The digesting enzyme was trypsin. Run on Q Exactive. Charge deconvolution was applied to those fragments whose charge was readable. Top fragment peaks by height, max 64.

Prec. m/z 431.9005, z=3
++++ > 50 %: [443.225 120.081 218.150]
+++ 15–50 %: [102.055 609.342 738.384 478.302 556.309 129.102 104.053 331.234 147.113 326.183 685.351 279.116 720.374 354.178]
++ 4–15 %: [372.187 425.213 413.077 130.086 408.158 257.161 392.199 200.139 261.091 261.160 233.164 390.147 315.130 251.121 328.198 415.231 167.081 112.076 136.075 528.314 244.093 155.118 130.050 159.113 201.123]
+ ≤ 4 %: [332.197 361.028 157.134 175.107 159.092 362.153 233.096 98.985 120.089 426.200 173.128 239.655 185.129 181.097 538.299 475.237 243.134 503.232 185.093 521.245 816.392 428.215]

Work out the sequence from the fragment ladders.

Neutral precursor mass: 1292.680 Da, from m/z 431.9005 at charge 3+.

y series, read from the C-terminus, beginning at water plus a proton (19.018):
y1 147.113: +128.095 = K
y2 218.150: +71.037 = A
y3 331.234: +113.084 = L/I
y4 478.302: +147.068 = F
y5 609.342: +131.040 = M
y6 738.384: +129.042 = E
Subtracting the last y ion from MH+: 555.30 = an unassigned stretch

b series, read from the N-terminus, starting from a proton (1.007):
b(n) 257.161: +256.154 = possibly K + Q (order not shown)
b(n) 372.187: +115.026 = D
b(n) 443.225: +71.038 = A
b(n) 556.309: +113.084 = L/I
b(n) 685.351: +129.042 = E
b(n) 816.392: +131.041 = M

These steps get as far as <256.154>DALEMFLAK, leaving the gaps open. Each L may be isoleucine.

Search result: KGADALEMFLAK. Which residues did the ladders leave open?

256.154 = KGA (calculated 256.154)
Whole peptide: calculated 1292.680 Da, measured 1292.680.

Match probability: 99%
Peak annotations:
imm. E: 102.06
imm. M: 104.05
b3-H2O(2+): 120.08
y1-H2O: 129.10
y1-NH3: 130.09
y1: 147.11
AL-CO internal: 157.13
AL internal: 185.13
y2-H2O: 200.14
y2-NH3: 201.12
y2: 218.15
EM-CO internal: 233.10
FL-CO internal: 233.16
y4(2+): 239.66
LE internal: 243.13
GAD internal: 244.09
MF-CO internal: 251.12
b3: 257.16
EM internal: 261.09
FL internal: 261.16
MF internal: 279.12
GADA internal: 315.13
y3: 331.23
FLA internal: 332.20
b4-H2O: 354.18
b4: 372.19
EMF-H2O internal: 390.15
MFL internal: 392.20
EMF internal: 408.16
a5: 415.23
b5-H2O: 425.21
b5-NH3: 426.20
b5: 443.23
y4: 478.30
LEMF internal: 521.25
a6: 528.31
b6-H2O: 538.30
b6: 556.31
y5: 609.34
b7: 685.35
y6-H2O: 720.37
y6: 738.38
b8: 816.39